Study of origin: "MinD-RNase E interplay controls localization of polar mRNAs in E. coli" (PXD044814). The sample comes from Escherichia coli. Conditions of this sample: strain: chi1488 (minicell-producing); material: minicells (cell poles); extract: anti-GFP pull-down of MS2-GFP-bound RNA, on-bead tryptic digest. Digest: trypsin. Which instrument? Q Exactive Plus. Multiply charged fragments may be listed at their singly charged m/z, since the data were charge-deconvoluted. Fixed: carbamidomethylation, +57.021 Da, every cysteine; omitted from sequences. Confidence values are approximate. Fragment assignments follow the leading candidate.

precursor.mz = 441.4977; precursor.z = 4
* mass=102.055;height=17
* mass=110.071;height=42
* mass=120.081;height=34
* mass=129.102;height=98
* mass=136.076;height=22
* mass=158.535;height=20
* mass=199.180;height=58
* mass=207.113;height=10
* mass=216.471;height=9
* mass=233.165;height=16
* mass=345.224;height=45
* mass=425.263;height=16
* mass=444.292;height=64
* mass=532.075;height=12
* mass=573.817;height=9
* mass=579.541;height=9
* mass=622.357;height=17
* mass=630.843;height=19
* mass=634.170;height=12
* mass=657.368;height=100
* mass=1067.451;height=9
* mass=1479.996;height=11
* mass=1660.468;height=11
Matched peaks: 345.224 is y3 +GLR; 444.292 is y4 +V; 573.817 is y10++; 630.843 is y11++ +N; 102.055 is Imm-E; 110.071 is Imm-H; 120.081 is Imm-F
Top candidate: KVFQNTEHVHVVGLR 90%
Precursor error: -1.2 ppm
Matched intensity: 35%
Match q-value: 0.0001
Measured neutral mass: 1761.962 Da